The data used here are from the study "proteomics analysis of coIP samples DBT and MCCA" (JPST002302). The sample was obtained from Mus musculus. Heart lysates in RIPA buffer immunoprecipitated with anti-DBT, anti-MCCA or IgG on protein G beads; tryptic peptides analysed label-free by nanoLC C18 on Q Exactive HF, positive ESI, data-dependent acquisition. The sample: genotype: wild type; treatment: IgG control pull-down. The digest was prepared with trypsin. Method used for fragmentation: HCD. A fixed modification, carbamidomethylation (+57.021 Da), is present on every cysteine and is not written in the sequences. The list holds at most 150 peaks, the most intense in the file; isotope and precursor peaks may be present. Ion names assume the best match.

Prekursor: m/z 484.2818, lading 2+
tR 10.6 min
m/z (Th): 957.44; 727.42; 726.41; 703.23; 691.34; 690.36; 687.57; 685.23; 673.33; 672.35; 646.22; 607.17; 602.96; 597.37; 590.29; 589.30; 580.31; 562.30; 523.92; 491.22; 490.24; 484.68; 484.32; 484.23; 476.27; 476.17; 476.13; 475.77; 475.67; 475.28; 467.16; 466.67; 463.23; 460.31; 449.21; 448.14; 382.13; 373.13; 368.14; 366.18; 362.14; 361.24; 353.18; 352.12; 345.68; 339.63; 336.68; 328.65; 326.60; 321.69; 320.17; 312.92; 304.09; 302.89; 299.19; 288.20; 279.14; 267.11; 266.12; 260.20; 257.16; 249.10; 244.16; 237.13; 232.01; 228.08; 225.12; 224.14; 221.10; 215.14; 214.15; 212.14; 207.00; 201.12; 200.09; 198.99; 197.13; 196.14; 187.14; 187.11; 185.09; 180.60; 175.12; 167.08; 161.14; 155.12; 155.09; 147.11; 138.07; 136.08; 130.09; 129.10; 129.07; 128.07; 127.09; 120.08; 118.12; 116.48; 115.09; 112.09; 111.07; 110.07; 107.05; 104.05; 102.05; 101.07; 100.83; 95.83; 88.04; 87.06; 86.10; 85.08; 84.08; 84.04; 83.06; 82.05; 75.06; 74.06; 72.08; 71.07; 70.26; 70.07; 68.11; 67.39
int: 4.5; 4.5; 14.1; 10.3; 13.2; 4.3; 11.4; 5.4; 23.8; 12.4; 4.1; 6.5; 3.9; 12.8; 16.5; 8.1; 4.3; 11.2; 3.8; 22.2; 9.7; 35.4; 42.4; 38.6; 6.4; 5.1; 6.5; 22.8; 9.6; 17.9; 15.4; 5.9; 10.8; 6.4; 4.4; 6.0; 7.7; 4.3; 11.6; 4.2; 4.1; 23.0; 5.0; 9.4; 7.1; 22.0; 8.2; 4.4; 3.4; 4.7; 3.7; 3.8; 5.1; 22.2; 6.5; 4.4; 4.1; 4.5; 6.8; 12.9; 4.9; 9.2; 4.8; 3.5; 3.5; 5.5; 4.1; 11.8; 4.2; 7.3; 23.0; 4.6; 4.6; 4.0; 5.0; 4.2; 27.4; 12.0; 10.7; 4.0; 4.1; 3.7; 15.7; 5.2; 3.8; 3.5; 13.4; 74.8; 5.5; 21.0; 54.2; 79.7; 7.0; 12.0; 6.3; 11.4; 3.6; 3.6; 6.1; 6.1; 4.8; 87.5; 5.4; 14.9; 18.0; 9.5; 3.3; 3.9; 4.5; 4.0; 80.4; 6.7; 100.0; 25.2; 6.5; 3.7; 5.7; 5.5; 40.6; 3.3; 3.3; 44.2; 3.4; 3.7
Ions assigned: y1 = 147.11, y2 = 260.20, y3 = 361.24, y4 = 460.31, y5 = 597.37, y5^2+ = 299.19, y6 = 726.41, y1-18 = 129.10, y1-17 = 130.09, b2-18 = 224.14, b2-17 = 225.12, b3-18 = 353.18, b4-18 = 490.24, b4-17 = 491.22, b5-18 = 589.30, b5-17 = 590.29, b6-18 = 690.36, b6-17 = 691.34, b6-18^2+ = 345.68, a1 = 101.07, a2 = 214.15, parent-18^2+ = 475.28, parent-17^2+ = 475.77, internal TI-28 = 187.14, internal TI-18 = 197.13, internal VT = 201.12, internal TI = 215.14, internal HV = 237.13, internal EH-18 = 249.10, internal EH = 267.11, internal EHV = 366.18, imm. V = 72.08, imm. T = 74.06, imm. E-18 = 84.04, imm. K-17 = 84.08, imm. L/I = 86.10, imm. E = 102.05, imm. H = 110.07, imm. K-17 M+1 = 85.08, imm. H M+1 = 111.07, parent-17^2+ M+1 = 476.27, y6 M+1 = 727.42
Interpretation: QLEHVTIK
Chance of being right: 99%
Elemental formula: C43H74N12O13 | Precursor error: -0.8 ppm | Cleavages seen: 6 of 7 | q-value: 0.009 | Source protein: Laforin (Epm2a, Q9WUA5) | Location: 171-178 | Organism: Mus musculus | Measured neutral mass: 966.549 Da